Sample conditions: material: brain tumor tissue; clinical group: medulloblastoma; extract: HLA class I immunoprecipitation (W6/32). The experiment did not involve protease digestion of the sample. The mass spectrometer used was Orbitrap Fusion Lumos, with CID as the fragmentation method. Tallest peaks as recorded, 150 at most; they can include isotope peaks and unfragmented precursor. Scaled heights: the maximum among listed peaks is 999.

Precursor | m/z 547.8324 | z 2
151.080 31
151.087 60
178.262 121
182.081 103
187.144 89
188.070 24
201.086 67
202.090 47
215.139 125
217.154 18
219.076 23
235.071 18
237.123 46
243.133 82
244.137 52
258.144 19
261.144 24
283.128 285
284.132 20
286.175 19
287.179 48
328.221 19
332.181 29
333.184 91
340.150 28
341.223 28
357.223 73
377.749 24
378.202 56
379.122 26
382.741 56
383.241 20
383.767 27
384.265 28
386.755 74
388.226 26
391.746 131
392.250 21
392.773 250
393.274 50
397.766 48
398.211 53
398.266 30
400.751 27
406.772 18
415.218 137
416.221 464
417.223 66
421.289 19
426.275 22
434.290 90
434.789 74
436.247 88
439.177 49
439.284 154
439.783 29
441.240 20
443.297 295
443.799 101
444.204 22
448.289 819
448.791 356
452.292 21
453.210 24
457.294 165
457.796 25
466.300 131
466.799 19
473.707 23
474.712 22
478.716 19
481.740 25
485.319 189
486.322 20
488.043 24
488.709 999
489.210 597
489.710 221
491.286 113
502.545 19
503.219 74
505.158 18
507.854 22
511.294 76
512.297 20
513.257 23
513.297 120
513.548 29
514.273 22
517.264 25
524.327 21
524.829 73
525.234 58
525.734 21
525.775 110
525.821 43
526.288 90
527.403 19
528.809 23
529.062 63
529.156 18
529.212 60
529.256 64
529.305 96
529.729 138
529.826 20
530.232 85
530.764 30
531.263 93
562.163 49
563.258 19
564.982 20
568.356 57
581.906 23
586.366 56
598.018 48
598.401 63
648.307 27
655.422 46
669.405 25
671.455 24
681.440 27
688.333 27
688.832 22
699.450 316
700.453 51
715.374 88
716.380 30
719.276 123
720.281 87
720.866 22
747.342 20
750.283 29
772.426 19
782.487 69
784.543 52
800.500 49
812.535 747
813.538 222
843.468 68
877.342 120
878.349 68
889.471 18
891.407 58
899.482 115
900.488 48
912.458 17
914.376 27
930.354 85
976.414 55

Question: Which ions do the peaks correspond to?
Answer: 448.289 b(8)-H2O++, 812.535 b(7), 448.791 b(8)-H2O++ isotope, 699.450 b(6), 283.128 y(2), 813.538 b(7) isotope, 485.319 b(4), 457.294 b(8)++, 491.286 y(4)-H2O, 182.081 y(1), 357.223 b(3), 568.356 b(5)-H2O, 586.366 b(5), 378.202 y(3)-H2O, 784.543 a(7), 700.453 b(6) isotope, 397.766 b(7)-H2O++, 398.266 b(7)-H2O++ isotope, 341.223 b(6)-H2O++, 681.440 b(6)-H2O, 457.796 b(8)++ isotope, 671.455 a(6), 486.322 b(4) isotope, 284.132 y(2) isotope, 328.221 internal TIL, 406.772 b(7)++

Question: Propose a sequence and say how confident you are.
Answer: {"RSLKTILTY": "99%"}

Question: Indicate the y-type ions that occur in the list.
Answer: y1 and y2.